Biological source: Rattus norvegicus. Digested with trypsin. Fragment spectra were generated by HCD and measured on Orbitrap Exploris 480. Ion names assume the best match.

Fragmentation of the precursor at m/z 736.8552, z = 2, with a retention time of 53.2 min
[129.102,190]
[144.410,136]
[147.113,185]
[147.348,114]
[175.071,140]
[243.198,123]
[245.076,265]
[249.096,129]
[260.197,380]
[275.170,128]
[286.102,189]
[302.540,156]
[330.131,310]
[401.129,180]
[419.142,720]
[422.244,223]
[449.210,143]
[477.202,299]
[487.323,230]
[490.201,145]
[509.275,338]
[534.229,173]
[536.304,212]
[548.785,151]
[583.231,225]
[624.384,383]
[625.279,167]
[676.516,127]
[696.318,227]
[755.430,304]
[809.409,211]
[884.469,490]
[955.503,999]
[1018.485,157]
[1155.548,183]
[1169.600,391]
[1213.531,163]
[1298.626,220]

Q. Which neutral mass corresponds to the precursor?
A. It is 1471.696 Da, since (m/z − 1.00728) × 2 gives that value.

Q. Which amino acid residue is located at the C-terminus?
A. Lysine (K).

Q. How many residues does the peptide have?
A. It has 13 residues.

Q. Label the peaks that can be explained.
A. y1 at 147.11 | y2 at 260.20 | y4 at 487.32 | y5 at 624.38 | y6 at 755.43 | y7 at 884.47 | y8 at 955.50 | y10 at 1169.60 | y11 at 1298.63 | b2 at 175.07 | b4 at 419.14 | b11 at 1213.53 | y1-18 at 129.10 | b3-18 at 286.10 | b4-18 at 401.13 | internal ED at 245.08

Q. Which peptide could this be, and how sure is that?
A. SSEDVAEMHNILK (confident, 99%)

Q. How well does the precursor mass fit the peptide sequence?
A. The computed m/z is 736.8561; the error is therefore -1.3 ppm.

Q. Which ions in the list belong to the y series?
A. y1, y2, y4, y5, y6, y7, y8, y10 and y11.

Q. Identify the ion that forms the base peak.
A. At m/z 955.503: y8, corresponding to the last 8 residues (AEMHNILK), charge 1+.

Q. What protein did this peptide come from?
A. Phosphatidylinositol 5-phosphate 4-kinase type-2 beta (Pip4k2b, O88377), residues 153 to 165.